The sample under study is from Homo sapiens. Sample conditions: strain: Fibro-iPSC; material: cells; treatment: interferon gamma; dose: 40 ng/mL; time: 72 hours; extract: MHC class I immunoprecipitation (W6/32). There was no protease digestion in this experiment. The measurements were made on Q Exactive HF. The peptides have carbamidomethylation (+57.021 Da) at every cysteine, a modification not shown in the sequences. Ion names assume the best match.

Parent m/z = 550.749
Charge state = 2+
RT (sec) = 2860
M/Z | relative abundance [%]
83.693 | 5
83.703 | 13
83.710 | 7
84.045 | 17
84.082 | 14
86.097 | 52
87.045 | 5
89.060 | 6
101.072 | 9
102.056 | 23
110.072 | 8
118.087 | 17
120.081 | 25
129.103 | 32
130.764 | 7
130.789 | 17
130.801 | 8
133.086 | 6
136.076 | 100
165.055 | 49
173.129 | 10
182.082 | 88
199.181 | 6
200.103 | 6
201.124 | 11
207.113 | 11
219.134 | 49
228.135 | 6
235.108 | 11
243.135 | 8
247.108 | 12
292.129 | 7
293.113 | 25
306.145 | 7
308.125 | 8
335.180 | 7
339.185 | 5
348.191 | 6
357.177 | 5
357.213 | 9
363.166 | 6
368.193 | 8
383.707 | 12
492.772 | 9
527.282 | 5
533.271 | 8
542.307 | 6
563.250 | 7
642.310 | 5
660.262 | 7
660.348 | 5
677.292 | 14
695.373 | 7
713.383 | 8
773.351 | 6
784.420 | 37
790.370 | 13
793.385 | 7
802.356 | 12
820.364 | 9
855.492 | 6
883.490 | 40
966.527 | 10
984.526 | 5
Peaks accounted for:
| m/z | ion |
|---|---|
| 182.08 | y1+ |
| 235.11 | b2+ |
| 306.15 | b3+ |
| 563.25 | b5+ |
| 677.29 | b6+ |
| 790.37 | b7+ |
| 293.11 | y2-H2O+ |
| 660.26 | b6-NH3+ |
| 773.35 | b7-NH3+ |
| 207.11 | a2+ |
| 357.18 | internal-ENL |
| 84.05 | imm. E-H2O |
| 86.10 | imm. L/I |
| 101.07 | imm. Q |
| 102.06 | imm. E |
| 136.08 | imm. Y |
Likeliest peptide: YAAQENLEY (99%)
Modified residues: none
Monoisotopic mass: 1099.4822 Da
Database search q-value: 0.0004
Taxon: Homo sapiens